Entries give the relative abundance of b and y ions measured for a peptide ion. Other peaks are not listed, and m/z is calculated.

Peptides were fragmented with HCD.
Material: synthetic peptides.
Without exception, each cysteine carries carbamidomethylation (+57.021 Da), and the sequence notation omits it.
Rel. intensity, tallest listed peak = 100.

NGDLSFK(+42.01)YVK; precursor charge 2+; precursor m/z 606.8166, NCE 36
Masse 147.113, Int. 45 y1
Masse 172.072, Int. 89 b2
Masse 246.181, Int. 22 y2
Masse 287.099, Int. 69 b3
Masse 400.183, Int. 4 b4
Masse 409.245, Int. 55 y3
Masse 579.350, Int. 49 y4
Masse 726.419, Int. 57 y5
Masse 813.451, Int. 100 y6
Masse 926.535, Int. 38 y7
Masse 1041.562, Int. 15 y8
Masse 1098.583, Int. 12 y9

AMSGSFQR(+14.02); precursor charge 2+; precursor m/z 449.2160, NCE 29
Masse 189.135, Int. 13 y1
Masse 203.085, Int. 15 b2
Masse 290.117, Int. 2 b3
Masse 317.193, Int. 4 y2
Masse 348.177, Int. 2 y6++
Masse 464.262, Int. 7 y3
Masse 551.294, Int. 8 y4
Masse 608.315, Int. 20 y5
Masse 695.347, Int. 100 y6
Masse 826.388, Int. 3 y7

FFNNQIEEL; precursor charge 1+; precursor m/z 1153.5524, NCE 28
Masse 132.102, Int. 1 y1
Masse 261.145, Int. 2 y2
Masse 295.144, Int. 15 b2
Masse 390.187, Int. 5 y3
Masse 409.187, Int. 20 b3
Masse 503.271, Int. 5 y4
Masse 523.230, Int. 42 b4
Masse 631.330, Int. 7 y5
Masse 651.289, Int. 100 b5
Masse 745.373, Int. 2 y6
Masse 764.373, Int. 41 b6
Masse 893.415, Int. 14 b7
Masse 1022.458, Int. 11 b8

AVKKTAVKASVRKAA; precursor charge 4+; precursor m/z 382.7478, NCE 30
Masse 143.106, Int. 6 b4+++
Masse 161.092, Int. 15 y2
Masse 171.113, Int. 23 b2
Masse 289.187, Int. 11 y3
Masse 316.198, Int. 19 y6++
Masse 351.716, Int. 40 y7++
Masse 410.594, Int. 13 y12+++
Masse 413.779, Int. 7 b8++
Masse 415.764, Int. 60 y8++
Masse 427.303, Int. 9 b4
Masse 445.288, Int. 8 y4
Masse 453.293, Int. 42 y13+++
Masse 456.633, Int. 20 b13+++
Masse 465.298, Int. 19 y9++
Masse 480.312, Int. 26 b14+++
Masse 486.316, Int. 100 y14+++
Masse 500.817, Int. 9 y10++
Masse 528.350, Int. 28 b5
Masse 544.357, Int. 21 y5
Masse 551.341, Int. 36 y11++
Masse 599.388, Int. 13 b6
Masse 615.388, Int. 43 y12++
Masse 631.389, Int. 78 y6
Masse 679.436, Int. 7 y13++
Masse 698.456, Int. 7 b7
Masse 702.426, Int. 71 y7
Masse 830.521, Int. 24 y8
Masse 929.589, Int. 8 y9

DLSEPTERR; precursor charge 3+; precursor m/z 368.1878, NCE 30
Masse 166.114, Int. 5 y2++
Masse 175.119, Int. 16 y1
Masse 229.118, Int. 5 b2
Masse 329.685, Int. 77 y5++
Masse 331.220, Int. 6 y2
Masse 394.206, Int. 10 y6++
Masse 437.723, Int. 100 y7++
Masse 494.265, Int. 2 y8++
Masse 561.310, Int. 3 y4
Masse 658.363, Int. 10 y5

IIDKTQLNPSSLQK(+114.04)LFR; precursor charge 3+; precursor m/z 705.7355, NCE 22
Masse 175.119, Int. 25 y1
Masse 227.175, Int. 34 b2
Masse 322.187, Int. 33 y2
Masse 339.208, Int. 11 y4++
Masse 435.271, Int. 23 y3
Masse 463.769, Int. 22 b8++
Masse 503.296, Int. 16 y7++
Masse 555.811, Int. 15 b10++
Masse 595.338, Int. 100 y9++
Masse 652.359, Int. 24 y10++
Masse 805.468, Int. 39 y5
Masse 812.488, Int. 18 b7
Masse 823.455, Int. 16 y13++
Masse 840.968, Int. 24 b14++
Masse 897.510, Int. 26 b15++
Masse 918.552, Int. 16 y6
Masse 926.531, Int. 62 b8
Masse 945.016, Int. 89 y15++
Masse 1001.558, Int. 25 y16++
Masse 1005.584, Int. 38 y7
Masse 1092.616, Int. 18 y8
Masse 1189.669, Int. 45 y9

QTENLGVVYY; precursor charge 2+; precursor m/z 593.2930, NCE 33
Masse 182.081, Int. 87 y1
Masse 230.114, Int. 6 b2
Masse 345.145, Int. 100 y2
Masse 359.156, Int. 6 b3
Masse 473.199, Int. 10 b4
Masse 586.283, Int. 6 b5
Masse 643.305, Int. 25 b6
Masse 742.373, Int. 35 b7
Masse 841.441, Int. 14 b8

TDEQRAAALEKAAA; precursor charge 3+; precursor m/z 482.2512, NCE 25
Masse 161.092, Int. 4 y2
Masse 217.082, Int. 40 b2
Masse 232.129, Int. 1 y3
Masse 301.679, Int. 11 y6++
Masse 315.646, Int. 7 b5++
Masse 337.198, Int. 2 y7++
Masse 346.124, Int. 4 b3
Masse 351.164, Int. 14 b6++
Masse 360.224, Int. 8 y4
Masse 386.683, Int. 17 b7++
Masse 422.201, Int. 11 b8++
Masse 478.743, Int. 4 b9++
Masse 486.285, Int. 7 y10++
Masse 489.267, Int. 27 y5
Masse 550.315, Int. 25 y11++
Masse 602.351, Int. 23 y6
Masse 607.312, Int. 1 b11++
Masse 614.836, Int. 100 y12++
Masse 630.284, Int. 2 b5
Masse 642.831, Int. 5 b12++
Masse 672.349, Int. 59 y13++
Masse 673.388, Int. 26 y7
Masse 678.349, Int. 6 b13++
Masse 701.321, Int. 5 b6
Masse 744.425, Int. 4 y8
Masse 772.358, Int. 8 b7
Masse 843.396, Int. 13 b8
Masse 1085.522, Int. 1 b10

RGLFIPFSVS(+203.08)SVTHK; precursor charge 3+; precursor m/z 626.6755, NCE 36
Masse 147.113, Int. 7 y1
Masse 284.172, Int. 38 y2
Masse 327.214, Int. 3 b3
Masse 342.713, Int. 5 b6++
Masse 385.219, Int. 27 y3
Masse 459.763, Int. 1 b8++
Masse 474.282, Int. 30 b4
Masse 484.288, Int. 6 y4
Masse 571.320, Int. 12 y5
Masse 587.366, Int. 100 b5
Masse 684.419, Int. 1 b6
Masse 831.488, Int. 15 b7
Masse 861.431, Int. 3 y6
Masse 918.520, Int. 16 b8
Masse 960.500, Int. 3 y7
Masse 1017.588, Int. 8 b9

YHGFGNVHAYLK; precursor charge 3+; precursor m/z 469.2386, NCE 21
Masse 147.113, Int. 11 y1
Masse 301.130, Int. 38 b2
Masse 316.182, Int. 5 y5++
Masse 358.151, Int. 4 b3
Masse 423.260, Int. 4 y3
Masse 451.248, Int. 6 y8++
Masse 456.709, Int. 3 b8++
Masse 492.228, Int. 8 b9++
Masse 494.297, Int. 11 y4
Masse 524.782, Int. 10 y9++
Masse 553.293, Int. 100 y10++
Masse 573.759, Int. 12 b10++
Masse 621.823, Int. 11 y11++
Masse 630.301, Int. 11 b11++
Masse 631.356, Int. 8 y5
Masse 676.284, Int. 6 b6
Masse 775.352, Int. 8 b7

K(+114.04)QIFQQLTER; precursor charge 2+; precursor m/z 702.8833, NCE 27
Masse 175.119, Int. 10 y1
Masse 304.162, Int. 7 y2
Masse 371.204, Int. 30 b2
Masse 405.209, Int. 19 y3
Masse 484.288, Int. 44 b3
Masse 518.293, Int. 15 y4
Masse 581.814, Int. 2 y9++
Masse 631.356, Int. 13 b4
Masse 646.352, Int. 40 y5
Masse 759.415, Int. 8 b5
Masse 774.410, Int. 35 y6
Masse 887.473, Int. 7 b6
Masse 921.479, Int. 92 y7
Masse 1000.557, Int. 9 b7
Masse 1034.563, Int. 100 y8
Masse 1101.605, Int. 3 b8
Masse 1162.621, Int. 20 y9
Masse 1230.648, Int. 3 b9

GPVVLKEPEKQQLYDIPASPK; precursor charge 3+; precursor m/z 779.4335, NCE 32
Masse 147.113, Int. 14 y1
Masse 155.081, Int. 64 b2
Masse 244.166, Int. 71 y2
Masse 254.150, Int. 80 b3
Masse 331.198, Int. 25 y3
Masse 353.218, Int. 38 b4
Masse 402.235, Int. 3 y4
Masse 466.302, Int. 25 b5
Masse 499.287, Int. 100 y5
Masse 566.306, Int. 2 y10++
Masse 603.348, Int. 12 b11++
Masse 612.372, Int. 44 y6
Masse 667.377, Int. 12 b12++
Masse 694.383, Int. 11 y12++
Masse 723.440, Int. 31 b7
Masse 723.919, Int. 9 b13++
Masse 727.398, Int. 29 y7
Masse 758.904, Int. 2 y13++
Masse 805.451, Int. 3 b14++
Masse 807.430, Int. 49 y14++
Masse 820.493, Int. 3 b8
Masse 862.965, Int. 35 b15++
Masse 871.952, Int. 13 y15++
Masse 890.462, Int. 54 y8
Masse 919.507, Int. 10 b16++
Masse 935.999, Int. 40 y16++
Masse 949.535, Int. 8 b9
Masse 992.541, Int. 34 y17++
Masse 1003.546, Int. 36 y9
Masse 1042.075, Int. 23 y18++
Masse 1047.068, Int. 2 b19++
Masse 1077.630, Int. 8 b10
Masse 1091.609, Int. 9 y19++
Masse 1131.604, Int. 20 y10
Masse 1205.689, Int. 3 b11
Masse 1259.663, Int. 14 y11
Masse 1387.758, Int. 3 y12
Masse 1613.853, Int. 7 y14